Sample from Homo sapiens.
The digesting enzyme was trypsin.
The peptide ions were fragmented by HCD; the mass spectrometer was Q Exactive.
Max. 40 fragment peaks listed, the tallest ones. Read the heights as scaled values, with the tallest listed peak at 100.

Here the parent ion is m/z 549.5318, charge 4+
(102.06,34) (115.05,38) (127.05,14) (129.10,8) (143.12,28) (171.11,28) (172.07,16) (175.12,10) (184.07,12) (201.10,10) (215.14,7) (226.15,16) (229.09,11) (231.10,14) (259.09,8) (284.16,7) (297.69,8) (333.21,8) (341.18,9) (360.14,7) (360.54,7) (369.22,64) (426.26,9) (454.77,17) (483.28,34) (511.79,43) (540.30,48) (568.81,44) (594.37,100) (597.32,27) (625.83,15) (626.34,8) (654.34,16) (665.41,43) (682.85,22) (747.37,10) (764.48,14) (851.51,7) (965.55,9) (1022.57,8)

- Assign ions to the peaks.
  102.06 is immonium E | 115.05 is int. GG | 143.12 is a2+ | 171.11 is b2+ | 172.07 is int. GGG | 175.12 is y1+ | 215.14 is int. TL | 226.15 is int. PK | 229.09 is int. GGGG | 231.10 is int. TE | 259.09 is int. EE | 297.69 is y5++ | 333.21 is y6++ | 341.18 is b4-H2O+ | 360.14 is int. TEE | 360.54 is y12+++ | 369.22 is y3+ | 426.26 is y8++ | 454.77 is y9++ | 483.28 is y10++ | 511.79 is y11++ | 540.30 is y12++ | 568.81 is y13++ | 594.37 is y5+ | 597.32 is y14++ | 625.83 is y15++ | 654.34 is y16++ | 665.41 is y6+ | 682.85 is y17++ | 747.37 is y18++ | 764.48 is y7+ | 851.51 is y8+ | 965.55 is y10+ | 1022.57 is y11+

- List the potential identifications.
  VASTLTEEGGGGGGGGGSVAPKPPR
Reliability: 99%
Runners-up: none found

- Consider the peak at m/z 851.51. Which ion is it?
  The peak at m/z 851.51 belongs to y8+, i.e. the last 8 residues (SVAPKPPR), charge 1+.

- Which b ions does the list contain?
  b2.